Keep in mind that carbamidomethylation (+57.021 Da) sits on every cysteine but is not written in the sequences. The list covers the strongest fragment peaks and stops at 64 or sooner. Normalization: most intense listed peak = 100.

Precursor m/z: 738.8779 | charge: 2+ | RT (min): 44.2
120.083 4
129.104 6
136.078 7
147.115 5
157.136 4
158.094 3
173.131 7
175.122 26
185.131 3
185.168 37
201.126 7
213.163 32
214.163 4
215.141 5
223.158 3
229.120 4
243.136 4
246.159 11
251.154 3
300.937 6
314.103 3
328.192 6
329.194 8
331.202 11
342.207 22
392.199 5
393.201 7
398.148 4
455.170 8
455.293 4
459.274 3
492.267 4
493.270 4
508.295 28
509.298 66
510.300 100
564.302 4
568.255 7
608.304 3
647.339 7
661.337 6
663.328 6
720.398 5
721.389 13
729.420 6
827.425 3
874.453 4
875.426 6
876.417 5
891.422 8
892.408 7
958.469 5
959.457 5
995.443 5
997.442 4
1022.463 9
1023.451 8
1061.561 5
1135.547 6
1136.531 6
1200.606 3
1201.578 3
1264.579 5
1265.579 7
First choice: LVELM(+15.99)NNGMNVAR [0.90]; or LVELMNNGM(+15.99)NVAR [0.10]
Mods: oxidation on M5
Molecular formula: C60H105N19O20S2
Calculated mass: 1475.7225 Da
Precursor mass error: +12.7 ppm
Explained intensity: 27%
Taxon: Brochothrix thermosphacta
Measured neutral mass: 1475.741 Da
Stretches of unproven order: L1-V2, G8-M9, N10-V11
Fragment ions (best match): 158.094 is y(1)-NH3 | 175.122 is y(1) | 185.168 is a(2) | 213.163 is b(2) | 246.159 is y(2) | 342.207 is b(3) | 455.293 is b(4) | 459.274 is y(4) | 647.339 is y(6) | 875.426 is y(8) | 958.469 is y(9)-CH4SO | 1022.463 is y(9) | 1135.547 is y(10)

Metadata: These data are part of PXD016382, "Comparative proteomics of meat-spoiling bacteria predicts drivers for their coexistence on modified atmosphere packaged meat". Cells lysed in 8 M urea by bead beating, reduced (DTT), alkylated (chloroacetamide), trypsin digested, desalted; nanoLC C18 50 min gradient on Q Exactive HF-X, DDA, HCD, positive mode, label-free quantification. Sample conditions: material: bacterial cells; medium: meat simulation medium; time: exponential growth phase. The protein sample was treated with trypsin for digestion. Fragmentation was carried out by HCD, with Q Exactive HF-X as the instrument.